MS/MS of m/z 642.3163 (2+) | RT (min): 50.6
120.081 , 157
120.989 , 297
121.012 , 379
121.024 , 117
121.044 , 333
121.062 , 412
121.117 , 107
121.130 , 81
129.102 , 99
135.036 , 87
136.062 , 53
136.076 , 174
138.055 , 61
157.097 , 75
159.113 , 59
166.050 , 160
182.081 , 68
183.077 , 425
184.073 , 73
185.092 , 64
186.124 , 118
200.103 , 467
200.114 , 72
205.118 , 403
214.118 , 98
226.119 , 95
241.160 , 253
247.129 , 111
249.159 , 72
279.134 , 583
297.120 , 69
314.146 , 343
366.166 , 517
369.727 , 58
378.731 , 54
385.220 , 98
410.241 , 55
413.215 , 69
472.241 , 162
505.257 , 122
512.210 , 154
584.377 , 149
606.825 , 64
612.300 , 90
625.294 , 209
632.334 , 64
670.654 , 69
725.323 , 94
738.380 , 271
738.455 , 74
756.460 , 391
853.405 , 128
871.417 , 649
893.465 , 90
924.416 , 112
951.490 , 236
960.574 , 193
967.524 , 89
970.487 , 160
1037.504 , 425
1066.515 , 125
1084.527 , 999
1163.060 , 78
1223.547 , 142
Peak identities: 1084.527 (y_10), 871.417 (y_8), 200.103 (b_2), 183.077 (b_2-NH3), 1037.504 (b_10), 314.146 (b_3), 970.487 (y_9), 853.405 (y_8-H2O), 1066.515 (y_10-H2O), 924.416 (b_9), 247.129 (y_2), 385.220 (a_4), 612.300 (y_5), 297.120 (b_3-NH3), 413.215 (b_4)
Peptide call: AQNVGTTHDLLD (prob. 0.99)
Elemental formula: C53H86N16O21 | Mass error: +2.1 ppm | Explained intensity: 35% | Cleavages seen: 6 of 11 | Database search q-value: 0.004

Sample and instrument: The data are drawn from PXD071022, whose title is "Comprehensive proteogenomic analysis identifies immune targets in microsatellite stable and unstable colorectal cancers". Sample origin: Homo sapiens. The sample: material: primary tumor tissue (colon); clinical group: colorectal adenocarcinoma; extract: HLA class I peptides (W6/32 immunoprecipitation). Enzyme field: none; sample not digested. MS/MS acquired on Orbitrap Ascend.